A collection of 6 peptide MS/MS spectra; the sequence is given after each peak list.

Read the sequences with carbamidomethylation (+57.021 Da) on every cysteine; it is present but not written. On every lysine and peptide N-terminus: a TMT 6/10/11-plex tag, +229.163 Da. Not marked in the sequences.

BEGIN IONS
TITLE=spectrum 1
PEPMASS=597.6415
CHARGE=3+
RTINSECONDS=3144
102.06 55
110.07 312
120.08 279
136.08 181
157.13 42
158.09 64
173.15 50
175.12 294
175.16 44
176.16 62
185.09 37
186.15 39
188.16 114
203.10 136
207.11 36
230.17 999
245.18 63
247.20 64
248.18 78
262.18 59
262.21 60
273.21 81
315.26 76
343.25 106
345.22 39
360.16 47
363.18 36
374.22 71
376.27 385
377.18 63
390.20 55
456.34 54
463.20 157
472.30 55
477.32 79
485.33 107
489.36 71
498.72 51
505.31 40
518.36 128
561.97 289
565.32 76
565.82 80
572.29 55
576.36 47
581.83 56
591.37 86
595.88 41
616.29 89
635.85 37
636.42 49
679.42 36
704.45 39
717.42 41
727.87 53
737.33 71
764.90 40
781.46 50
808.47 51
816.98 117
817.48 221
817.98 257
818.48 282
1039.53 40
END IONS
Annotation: y1 +K (376.27), y2 +T (477.32), y4 +TT (679.42), y5 +E (808.47), b2 +GS (374.22), b5 +ESM(ox) (737.33), b4-H2O (572.29), immonium E (102.06), immonium F (120.08), intact tag (230.17)
Sequence: GSESM(ox)VFETTTK - 90%

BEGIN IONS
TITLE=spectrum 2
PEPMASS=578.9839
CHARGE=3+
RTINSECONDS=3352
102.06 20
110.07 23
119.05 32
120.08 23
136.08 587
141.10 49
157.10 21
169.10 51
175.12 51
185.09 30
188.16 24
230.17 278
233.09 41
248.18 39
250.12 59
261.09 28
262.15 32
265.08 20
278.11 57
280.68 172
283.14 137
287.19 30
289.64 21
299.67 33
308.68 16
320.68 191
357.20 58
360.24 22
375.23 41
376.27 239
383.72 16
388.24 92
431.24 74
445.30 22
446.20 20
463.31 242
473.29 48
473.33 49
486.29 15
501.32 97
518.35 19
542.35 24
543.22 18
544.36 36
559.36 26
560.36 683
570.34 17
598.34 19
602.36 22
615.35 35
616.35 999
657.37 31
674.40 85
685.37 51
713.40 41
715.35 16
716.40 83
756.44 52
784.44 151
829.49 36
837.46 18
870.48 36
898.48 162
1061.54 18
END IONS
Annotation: y1 +K (376.27), y2 +S (463.31), y3 +P (560.36), y3^2 (280.68), y4 +N (674.40), y5 +Y (837.46), b1 +G (287.19), b2 +T (388.24), b3 +L (501.32), b4 +D (616.35), b5 +P (713.40), b6 +A (784.44), b7 +N (898.48), b8 +Y (1061.54), y2-H2O (445.30), y3-H2O (542.35), y4-NH3 (657.37), b4-H2O (598.34), a2 (360.24), a3 (473.33), a6 (756.44), a7 (870.48), int(PA-CO) (141.10), int(PS-CO) (157.10), int(PA) (169.10), int(PS) (185.09), int(NY-CO) (250.12), int(NY) (278.11), int(PAN) (283.14), int(PANY) (446.20), immonium Y (136.08), intact tag (230.17)
Sequence: GTLDPANYNPSK - 99%

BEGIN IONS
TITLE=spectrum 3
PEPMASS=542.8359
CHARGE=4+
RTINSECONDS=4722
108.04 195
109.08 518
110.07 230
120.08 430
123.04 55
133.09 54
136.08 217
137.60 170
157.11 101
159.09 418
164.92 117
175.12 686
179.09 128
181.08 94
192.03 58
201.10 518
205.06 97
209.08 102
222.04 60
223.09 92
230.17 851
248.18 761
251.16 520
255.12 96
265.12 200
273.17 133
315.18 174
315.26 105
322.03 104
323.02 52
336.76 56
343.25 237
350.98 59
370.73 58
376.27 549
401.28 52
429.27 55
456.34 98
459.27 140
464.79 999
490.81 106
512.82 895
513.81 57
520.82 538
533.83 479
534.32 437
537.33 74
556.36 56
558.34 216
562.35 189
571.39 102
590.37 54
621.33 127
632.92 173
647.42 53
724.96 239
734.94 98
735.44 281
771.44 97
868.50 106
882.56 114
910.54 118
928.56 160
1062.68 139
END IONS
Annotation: y1 +K (376.27), y2 +W (562.35), b1 +L (343.25), b3 +NV (556.36), b9^2 (590.37), b12^2 +IVG (724.96), y2-NH3^2 (273.17), a1 (315.26), immonium W (159.09), intact tag (230.17)
Sequence: LNVAIVRPSIVGASWK - 90%

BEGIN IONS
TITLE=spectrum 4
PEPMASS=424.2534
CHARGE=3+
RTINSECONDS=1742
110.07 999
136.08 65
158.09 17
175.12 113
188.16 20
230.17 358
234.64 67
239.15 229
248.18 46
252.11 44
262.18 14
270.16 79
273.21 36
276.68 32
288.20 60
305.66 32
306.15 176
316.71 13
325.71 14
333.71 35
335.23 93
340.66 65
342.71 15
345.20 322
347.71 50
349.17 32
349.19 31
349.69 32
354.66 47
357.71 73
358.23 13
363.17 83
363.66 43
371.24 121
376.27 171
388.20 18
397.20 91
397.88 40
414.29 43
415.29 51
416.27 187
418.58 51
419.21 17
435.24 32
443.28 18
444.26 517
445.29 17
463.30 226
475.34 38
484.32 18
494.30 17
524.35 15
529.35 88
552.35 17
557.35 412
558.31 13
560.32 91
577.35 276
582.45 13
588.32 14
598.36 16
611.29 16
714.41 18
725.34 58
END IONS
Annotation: y1 +K (376.27), y2 +S (463.30), y3 +N (577.35), y4 +H (714.41), y4^2 (357.71), b1 +D (345.20), b2 +V (444.26), b3 +I (557.35), b4^2 +H (347.71), y2-H2O (445.29), y3-NH3 (560.32), y4-NH3^2 (349.19), a2 (416.27), a3 (529.35), precursor-NH3^3 (418.58), int(HN) (252.11), immonium H (110.07), intact tag (230.17)
Sequence: DVIHNSK - 99%

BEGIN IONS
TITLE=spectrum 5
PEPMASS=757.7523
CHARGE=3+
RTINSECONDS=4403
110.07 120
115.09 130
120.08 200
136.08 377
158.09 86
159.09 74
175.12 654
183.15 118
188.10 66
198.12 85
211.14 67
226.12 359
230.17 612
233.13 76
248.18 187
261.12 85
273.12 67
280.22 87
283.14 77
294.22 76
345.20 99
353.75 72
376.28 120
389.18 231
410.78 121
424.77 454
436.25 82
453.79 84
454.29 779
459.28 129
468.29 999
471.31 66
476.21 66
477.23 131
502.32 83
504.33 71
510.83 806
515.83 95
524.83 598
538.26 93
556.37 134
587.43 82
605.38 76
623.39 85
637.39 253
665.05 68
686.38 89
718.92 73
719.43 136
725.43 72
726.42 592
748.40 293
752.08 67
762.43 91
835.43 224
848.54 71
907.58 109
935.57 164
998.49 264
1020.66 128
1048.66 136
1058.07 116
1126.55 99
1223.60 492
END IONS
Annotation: y1 +R (175.12), y4 +TFD (538.26), y6 +PI (748.40), y7 +S (835.43), y8 +Y (998.49), y9 +Q (1126.55), y10 +P (1223.60), b1 +K (587.43), b1^2 (294.22), b3 +FN (848.54), b3^2 (424.77), b4 +S (935.57), b4^2 (468.29), b5 +L (1048.66), b5^2 (524.83), b7^2 +PQ (637.39), b8^2 +Y (718.92), b9^2 +S (762.43), y1-NH3 (158.09), y2-NH3 (273.12), y4-NH3^2 (261.12), b4-H2O^2 (459.28), b5-H2O^2 (515.83), a4 (907.58), a5 (1020.66), precursor-NH3^3 (752.08), int(LP-CO) (183.15), int(PQ-CO) (198.12), int(LP) (211.14), int(PQ) (226.12), int(PQY) (389.18), int(ITFD) (477.23), immonium F (120.08), immonium Y (136.08), intact tag (230.17)
Sequence: KFNSLPQYSPITFDR - 99%

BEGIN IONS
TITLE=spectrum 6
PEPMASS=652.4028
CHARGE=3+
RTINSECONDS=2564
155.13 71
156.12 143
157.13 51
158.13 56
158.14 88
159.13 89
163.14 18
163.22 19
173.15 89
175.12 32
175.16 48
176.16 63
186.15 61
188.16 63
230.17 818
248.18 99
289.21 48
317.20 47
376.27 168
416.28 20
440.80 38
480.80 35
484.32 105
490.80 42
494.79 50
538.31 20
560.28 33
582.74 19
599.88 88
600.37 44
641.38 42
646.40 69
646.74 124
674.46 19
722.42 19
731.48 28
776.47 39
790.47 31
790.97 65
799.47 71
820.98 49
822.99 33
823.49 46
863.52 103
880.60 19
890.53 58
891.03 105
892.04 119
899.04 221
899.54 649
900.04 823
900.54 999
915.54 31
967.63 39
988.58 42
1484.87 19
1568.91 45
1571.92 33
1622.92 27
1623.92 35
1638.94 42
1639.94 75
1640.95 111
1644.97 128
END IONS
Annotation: y1 +K (376.27), y3 +FK (880.60), y3^2 (440.80), y4 +S (967.63), y4^2 (484.32), y7^2 +GQE (641.38), b1 +S (317.20), b2 +K (674.46), b3 +G (731.48), b5 +QE (988.58), b5^2 (494.79), b6^2 +S (538.31), b8^2 +FK (790.47), a1 (289.21), precursor-H2O^3 (646.40), precursor-NH3^3 (646.74), intact tag (230.17)
Sequence: SKGQESFKK - 90%

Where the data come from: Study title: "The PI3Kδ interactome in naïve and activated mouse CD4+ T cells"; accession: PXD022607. In terms of species, the sample is from Mus musculus. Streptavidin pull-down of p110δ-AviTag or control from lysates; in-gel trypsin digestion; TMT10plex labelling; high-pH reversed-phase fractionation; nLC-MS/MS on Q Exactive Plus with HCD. The sample: material: CD4+ T cell blasts; extract: streptavidin affinity purification; mixed: p110δ-AviTag vs control pull-down, unstimulated vs TCR-stimulated. Protein digestion was performed with trypsin. The instrument was Q Exactive Plus, and the fragmentation method was HCD.